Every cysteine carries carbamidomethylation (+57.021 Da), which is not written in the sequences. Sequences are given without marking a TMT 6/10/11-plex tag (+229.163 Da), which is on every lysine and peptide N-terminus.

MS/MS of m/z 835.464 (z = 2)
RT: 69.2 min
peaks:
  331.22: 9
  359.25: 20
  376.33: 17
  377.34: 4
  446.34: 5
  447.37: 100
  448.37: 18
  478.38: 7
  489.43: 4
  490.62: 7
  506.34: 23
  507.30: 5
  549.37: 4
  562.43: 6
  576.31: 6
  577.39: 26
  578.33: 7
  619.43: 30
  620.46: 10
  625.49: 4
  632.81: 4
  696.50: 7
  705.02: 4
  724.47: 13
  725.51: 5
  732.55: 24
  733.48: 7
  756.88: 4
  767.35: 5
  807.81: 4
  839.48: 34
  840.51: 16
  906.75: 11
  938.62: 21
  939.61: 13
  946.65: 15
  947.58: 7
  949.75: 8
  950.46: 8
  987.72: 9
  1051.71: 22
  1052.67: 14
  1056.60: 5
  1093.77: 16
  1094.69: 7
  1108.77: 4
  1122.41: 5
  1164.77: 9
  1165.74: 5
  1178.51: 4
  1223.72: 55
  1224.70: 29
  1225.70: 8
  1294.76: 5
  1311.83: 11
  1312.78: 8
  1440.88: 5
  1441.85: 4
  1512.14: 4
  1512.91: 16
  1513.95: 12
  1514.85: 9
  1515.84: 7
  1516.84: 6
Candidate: EFAFDVLGDAK (high, 99%)
Elemental formula: C72[13C]8H122N14[15N]2O22
Bonds covered: 10 of 10
From protein: Acetyl-CoA carboxylase (PCAL00307_LOCUS13123, A0A7S4E955)
Protein's organism: Pelagomonas calceolata
Measured neutral mass: 1668.913 Da
Stretches of unproven order: none
Peak labels:
331.22	a1
359.25	b1
376.33	y1
377.34	y1 M+1
447.37	y2
448.37	y2 M+1
478.38	a2
506.34	b2
507.30	b2 M+1
549.37	a3
562.43	y3
577.39	b3
578.33	b3 M+1
619.43	y4
620.46	y4 M+1
696.50	a4
724.47	b4
725.51	b4 M+1
732.55	y5
733.48	y5 M+1
839.48	b5
840.51	b5 M+1
938.62	b6
939.61	b6 M+1
946.65	y7
947.58	y7 M+1
1051.71	b7
1052.67	b7 M+1
1093.77	y8
1094.69	y8 M+1
1108.77	b8
1164.77	y9
1165.74	y9 M+1
1223.72	b9
1224.70	b9 M+1
1311.83	y10
1312.78	y10 M+1

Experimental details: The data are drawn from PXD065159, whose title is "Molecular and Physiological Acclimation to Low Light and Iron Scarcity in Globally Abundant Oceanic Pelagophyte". The sample originates from Pelagomonas calceolata. Digestion of the proteins employed trypsin. Mass spectrometer: LTQ Orbitrap Velos. Fragmentation method: CID. MS2 resolution: low (0.5 m/z tolerance).